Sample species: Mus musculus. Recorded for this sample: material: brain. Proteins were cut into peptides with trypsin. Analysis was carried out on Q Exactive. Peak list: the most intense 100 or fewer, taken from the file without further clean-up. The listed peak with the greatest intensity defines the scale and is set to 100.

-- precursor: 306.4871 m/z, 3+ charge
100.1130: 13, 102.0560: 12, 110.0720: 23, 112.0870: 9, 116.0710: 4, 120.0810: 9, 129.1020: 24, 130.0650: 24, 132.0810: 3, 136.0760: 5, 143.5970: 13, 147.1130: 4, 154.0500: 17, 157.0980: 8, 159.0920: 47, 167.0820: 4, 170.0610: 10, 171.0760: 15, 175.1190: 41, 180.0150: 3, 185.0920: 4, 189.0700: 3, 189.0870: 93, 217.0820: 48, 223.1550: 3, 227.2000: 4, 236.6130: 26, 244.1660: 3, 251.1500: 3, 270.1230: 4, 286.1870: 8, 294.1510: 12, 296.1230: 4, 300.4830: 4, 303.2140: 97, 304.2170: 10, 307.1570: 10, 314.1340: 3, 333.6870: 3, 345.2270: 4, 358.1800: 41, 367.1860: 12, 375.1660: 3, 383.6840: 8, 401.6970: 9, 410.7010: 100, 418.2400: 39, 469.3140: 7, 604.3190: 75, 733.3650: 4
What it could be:
* PSEWDKR | 99%
Mods: none
Chemical formula: C40H60N12O13
Theoretical neutral mass: 916.4403 Da
Mass error: -0.9 ppm
Bond coverage: 6 of 6
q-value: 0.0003
From protein: Protein 4.1 (Epb41, P48193)
Residues: 695-701
Peak assignments: 102.0560 = imm. E, 112.0870 = imm. R-NH3, 143.5970 = y2-NH3++, 157.0980 = a2, 159.0920 = imm. W, 167.0820 = b2-H2O, 175.1190 = y1, 185.0920 = b2, 189.0870 = internal SE-CO, 217.0820 = internal SE, 286.1870 = y2-NH3, 294.1510 = y4-NH3++, 296.1230 = b3-H2O, 300.4830 = precursor-H2O+++, 303.2140 = y2, 304.2170 = y2 isotope, 314.1340 = b3, 358.1800 = y5-H2O++, 367.1860 = y5++, 401.6970 = y6-H2O++, 410.7010 = y6++, 418.2400 = y3, 604.3190 = y4, 733.3650 = y5